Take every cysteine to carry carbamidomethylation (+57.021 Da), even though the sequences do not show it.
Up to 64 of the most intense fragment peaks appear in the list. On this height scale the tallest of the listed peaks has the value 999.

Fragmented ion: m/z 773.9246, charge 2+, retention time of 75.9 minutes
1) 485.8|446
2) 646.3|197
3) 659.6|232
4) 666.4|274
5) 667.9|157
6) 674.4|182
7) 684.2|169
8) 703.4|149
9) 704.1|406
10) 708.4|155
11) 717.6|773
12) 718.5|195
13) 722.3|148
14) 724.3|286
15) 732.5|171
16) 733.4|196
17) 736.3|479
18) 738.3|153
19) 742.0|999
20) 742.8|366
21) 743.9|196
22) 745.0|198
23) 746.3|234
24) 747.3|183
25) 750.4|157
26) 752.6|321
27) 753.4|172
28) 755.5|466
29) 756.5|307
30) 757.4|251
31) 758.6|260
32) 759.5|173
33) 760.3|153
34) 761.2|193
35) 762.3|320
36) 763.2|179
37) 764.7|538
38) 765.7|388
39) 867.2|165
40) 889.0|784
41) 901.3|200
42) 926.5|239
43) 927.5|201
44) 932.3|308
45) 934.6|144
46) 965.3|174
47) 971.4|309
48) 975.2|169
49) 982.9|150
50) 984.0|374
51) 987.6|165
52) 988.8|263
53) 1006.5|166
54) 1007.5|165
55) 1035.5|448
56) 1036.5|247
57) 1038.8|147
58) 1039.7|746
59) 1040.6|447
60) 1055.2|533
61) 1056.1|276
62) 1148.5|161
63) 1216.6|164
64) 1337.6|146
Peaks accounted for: 646.3 [y6], 1035.5 [y9 +M(ox)LE], 1148.5 [y10 +I], 717.6 [y13^2 +PTS], 901.3 [b8], 1216.6 [b11 +ISD], 764.7 [parent-H2O^2], 1036.5 [y9+i]
Likeliest peptide: LPTSIM(ox)LEISDALK 90%
Modified residues: oxidation on M6; Calculated mass: 1545.8324 Da; Intensity explained: 15%; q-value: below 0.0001; Protein: ABI family member 3 binding protein (Abi3bp, A0A338P6S8); Species: Mus musculus; Order taken from the database: P2-S4, M6-E8, I9-D11, A12-K14

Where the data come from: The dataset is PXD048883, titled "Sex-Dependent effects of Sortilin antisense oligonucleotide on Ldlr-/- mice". The sample was sourced from Mus musculus. Digestion was done with trypsin. Data were collected with CID fragmentation on Orbitrap Fusion Lumos. Fragment m/z values are accurate only to about 0.5.